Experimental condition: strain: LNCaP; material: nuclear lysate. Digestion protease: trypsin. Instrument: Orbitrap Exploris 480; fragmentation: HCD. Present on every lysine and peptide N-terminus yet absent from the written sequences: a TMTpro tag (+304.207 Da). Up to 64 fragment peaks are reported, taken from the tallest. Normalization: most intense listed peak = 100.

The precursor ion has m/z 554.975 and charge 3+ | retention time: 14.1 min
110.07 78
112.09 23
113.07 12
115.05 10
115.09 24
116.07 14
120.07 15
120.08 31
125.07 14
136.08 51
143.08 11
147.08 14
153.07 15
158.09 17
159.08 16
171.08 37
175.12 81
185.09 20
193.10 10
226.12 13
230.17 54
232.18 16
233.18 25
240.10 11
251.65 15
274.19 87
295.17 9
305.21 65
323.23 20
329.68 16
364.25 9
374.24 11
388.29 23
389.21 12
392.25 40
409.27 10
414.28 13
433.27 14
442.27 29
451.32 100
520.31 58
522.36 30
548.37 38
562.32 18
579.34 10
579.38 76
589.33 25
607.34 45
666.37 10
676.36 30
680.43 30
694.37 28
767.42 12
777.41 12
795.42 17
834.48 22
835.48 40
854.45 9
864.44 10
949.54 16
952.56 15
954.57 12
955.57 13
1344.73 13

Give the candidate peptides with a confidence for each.
SQSSTSTTGAK (99%)

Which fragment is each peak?
305.21 = cleaved tag, 364.25 = a1, 392.25 = b1, 451.32 = y1, 520.31 = b2, 522.36 = y2, 579.34 = a3, 579.38 = y3, 589.33 = b3-H2O, 607.34 = b3, 666.37 = a4, 676.36 = b4-H2O, 680.43 = y4, 694.37 = b4, 767.42 = a5, 777.41 = b5-H2O, 795.42 = b5, 864.44 = b6-H2O

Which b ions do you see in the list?
b1, b2, b3, b4 and b5.